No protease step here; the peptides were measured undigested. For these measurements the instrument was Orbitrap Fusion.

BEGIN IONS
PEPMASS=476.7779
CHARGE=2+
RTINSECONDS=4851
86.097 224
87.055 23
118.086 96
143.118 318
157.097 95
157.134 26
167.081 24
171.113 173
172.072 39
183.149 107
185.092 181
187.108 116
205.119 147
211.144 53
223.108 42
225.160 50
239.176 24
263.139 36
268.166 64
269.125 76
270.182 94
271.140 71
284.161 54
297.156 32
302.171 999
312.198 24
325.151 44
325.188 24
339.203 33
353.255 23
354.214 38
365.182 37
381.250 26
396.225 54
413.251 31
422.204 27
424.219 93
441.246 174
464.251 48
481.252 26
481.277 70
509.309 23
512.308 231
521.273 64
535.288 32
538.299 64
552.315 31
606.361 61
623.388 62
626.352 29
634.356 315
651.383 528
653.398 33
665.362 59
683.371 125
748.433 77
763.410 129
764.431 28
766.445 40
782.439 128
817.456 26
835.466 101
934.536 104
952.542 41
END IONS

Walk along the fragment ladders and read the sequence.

The precursor's neutral mass is 951.541 Da, given m/z 476.7779 and charge 2+.

The y series goes from the C-terminus, and its starting value is water plus a proton (19.018):
y1 118.086: +99.068 = V
y2 205.119: +87.033 = S
y3 302.171: +97.052 = P
y5 512.308: +210.137 = possibly L/I + P (order not shown)
y6 626.352: +114.044 = N
y7 683.371: +57.019 = G
y8 782.439: +99.068 = V
Taking the last y ion from MH+ leaves 170.11 = possibly A + V, or G + L/I (order not shown)

Here is the b series, read from the N-terminus and starting from a proton (1.007):
b2 171.113: +170.106 = possibly A + V, or G + L/I (order not shown)
b3 270.182: +99.069 = V
b5 441.246: +171.064 = possibly G + N (order not shown)
b6 538.299: +97.053 = P
b7 651.383: +113.084 = L/I
b8 748.433: +97.050 = P
b9 835.466: +87.033 = S
From the final b ion to the whole peptide (MH+ minus water): 99.07 = V

Putting the steps together: [170.106]VGNPLPSV. This is not a full sequence. L = Leu or Ile.

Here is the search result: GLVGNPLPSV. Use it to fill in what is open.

170.106 Da is GL, whose residues add up to 170.106.
Its calculated mass is 951.539 Da, and the precursor gives 951.541.

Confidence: confident
Fragment ions:
y1	118.086
y2	205.119
y3	302.171
y5	512.308
y6	626.352
y7	683.371
y8	782.439
b2	171.113
b3	270.182
b5	441.246
b6	538.299
b7	651.383
b8	748.433
b9	835.466
y2-H2O	187.108
y3-H2O	284.161
y7-H2O	665.362
y8-H2O	764.431
b5-NH3	424.219
b6-NH3	521.273
b7-NH3	634.356
b9-H2O	817.456
a2	143.118
a5	413.251
a7	623.388
precursor	952.542
int VG	157.097
int PS-H2O	167.081
int GN	172.072
int PL-CO	183.149
int PS	185.092
int PL	211.144
int GNP	269.125
int VGN	271.140
int NPL	325.188
immonium L/I	86.097
immonium N	87.055